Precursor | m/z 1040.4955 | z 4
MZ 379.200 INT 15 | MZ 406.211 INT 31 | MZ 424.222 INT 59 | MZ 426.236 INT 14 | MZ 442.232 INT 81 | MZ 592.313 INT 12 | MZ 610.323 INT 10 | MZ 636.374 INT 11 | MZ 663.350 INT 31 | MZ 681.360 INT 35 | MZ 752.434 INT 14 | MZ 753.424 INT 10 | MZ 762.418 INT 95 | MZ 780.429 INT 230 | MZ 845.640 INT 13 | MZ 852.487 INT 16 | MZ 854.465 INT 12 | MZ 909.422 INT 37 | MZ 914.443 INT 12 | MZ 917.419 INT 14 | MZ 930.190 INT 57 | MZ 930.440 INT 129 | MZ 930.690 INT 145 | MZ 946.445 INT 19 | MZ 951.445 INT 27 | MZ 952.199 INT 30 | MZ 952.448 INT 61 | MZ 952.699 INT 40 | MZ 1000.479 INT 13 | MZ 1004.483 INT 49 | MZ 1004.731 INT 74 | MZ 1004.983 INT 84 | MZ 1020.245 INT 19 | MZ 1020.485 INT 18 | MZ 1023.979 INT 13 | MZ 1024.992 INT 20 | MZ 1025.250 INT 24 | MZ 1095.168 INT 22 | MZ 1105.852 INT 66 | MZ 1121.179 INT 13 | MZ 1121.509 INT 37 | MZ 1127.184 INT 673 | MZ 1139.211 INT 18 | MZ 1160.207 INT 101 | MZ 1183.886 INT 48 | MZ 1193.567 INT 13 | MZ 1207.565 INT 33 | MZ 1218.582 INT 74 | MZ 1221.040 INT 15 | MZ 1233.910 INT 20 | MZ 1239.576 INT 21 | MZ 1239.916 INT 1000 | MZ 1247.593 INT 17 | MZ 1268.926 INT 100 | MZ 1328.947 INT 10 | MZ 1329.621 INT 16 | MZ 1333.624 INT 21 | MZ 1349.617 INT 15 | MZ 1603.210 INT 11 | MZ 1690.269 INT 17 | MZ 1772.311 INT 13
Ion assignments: 1239.92 y35+++, 1127.18 y31+++, 780.43 b9+, 1160.21 y32+++, 1268.93 y36+++, 762.42 b9-H2O+, 1004.98 y38++++ iso2, 442.23 b5+, 1004.73 y38++++ iso1, 424.22 b5-H2O+, 1004.48 y38++++, 1183.89 y33+++, 681.36 b8+, 1207.57 y34+++, 663.35 b8-H2O+, 951.45 y26+++, 1690.27 y31++, 1329.62 y24++, 1349.62 y12+, 752.43 a9+, 917.42 y16++, 1000.48 y9-H2O+, 592.31 b7-H2O+, 610.32 b7+, 1328.95 b39+++
Shortlist:
1. SGPLSPAAVPGNQMPPRPPSGQSDSIM(ox)HPSM(ox)NQSSIAQDR, toss-up
2. SGPLSPAAVPGNQM(ox)PPRPPSGQSDSIMHPSM(ox)NQSSIAQDR, long shot
3. SGPLSPAAVPGNQM(ox)PPRPPSGQSDSIM(ox)HPSMNQSSIAQDR, long shot
The peaks do not settle the modification site.
Taxon: Mus musculus

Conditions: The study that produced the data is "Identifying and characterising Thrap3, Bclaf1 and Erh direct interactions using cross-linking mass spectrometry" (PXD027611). organism=Mus musculus. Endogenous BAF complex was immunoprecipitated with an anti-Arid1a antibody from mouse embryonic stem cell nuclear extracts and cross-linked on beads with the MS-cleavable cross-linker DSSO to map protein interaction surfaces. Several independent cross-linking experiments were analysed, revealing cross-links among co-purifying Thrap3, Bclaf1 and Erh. Sample details: strain: mouse embryonic stem cells; material: nuclear extract; treatment: DSSO cross-linking; extract: anti-ARID1A immunoprecipitation, high-pH reversed-phase fractionated. Digested with trypsin. Mass spectrometer: Orbitrap Fusion Lumos. Fragmentation method: CID.